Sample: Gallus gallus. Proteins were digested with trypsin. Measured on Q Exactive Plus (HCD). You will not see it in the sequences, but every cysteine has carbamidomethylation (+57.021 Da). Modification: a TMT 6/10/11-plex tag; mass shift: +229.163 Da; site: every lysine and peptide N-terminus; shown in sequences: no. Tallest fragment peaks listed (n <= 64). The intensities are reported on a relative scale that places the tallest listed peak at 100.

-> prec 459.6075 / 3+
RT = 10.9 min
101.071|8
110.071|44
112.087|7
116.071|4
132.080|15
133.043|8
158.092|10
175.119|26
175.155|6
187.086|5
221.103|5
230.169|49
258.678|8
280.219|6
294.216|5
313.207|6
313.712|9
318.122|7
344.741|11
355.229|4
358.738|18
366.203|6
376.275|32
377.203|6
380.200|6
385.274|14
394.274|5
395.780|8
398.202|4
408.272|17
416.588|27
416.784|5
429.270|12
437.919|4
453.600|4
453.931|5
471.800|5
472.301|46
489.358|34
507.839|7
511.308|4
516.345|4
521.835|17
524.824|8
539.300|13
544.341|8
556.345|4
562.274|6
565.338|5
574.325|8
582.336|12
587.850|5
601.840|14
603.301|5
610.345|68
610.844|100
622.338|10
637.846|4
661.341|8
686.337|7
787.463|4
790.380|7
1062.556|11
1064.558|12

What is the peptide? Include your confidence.
KEVQVCR
ID confidence: confident, 99%

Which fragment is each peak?
101.071 [imm(Q)]; 112.087 [imm(R-NH3)]; 133.043 [imm(C(cam))]; 158.092 [y1-NH3]; 175.119 [y1]; 230.169 [cleaved tag]; 294.216 [b1^2]; 318.122 [y2-NH3]; 358.738 [b2^2]; 408.272 [b3^2]; 453.600 [precursor-H2O^3]; 453.931 [precursor-NH3^3]; 472.301 [b4^2]; 521.835 [b5^2]; 562.274 [y4]; 661.341 [y5]; 790.380 [y6]

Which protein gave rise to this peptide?
Ig-like domain-containing protein (A0A8V0XLK0), residues 227 to 233 (other genes whose proteins hold it: 1).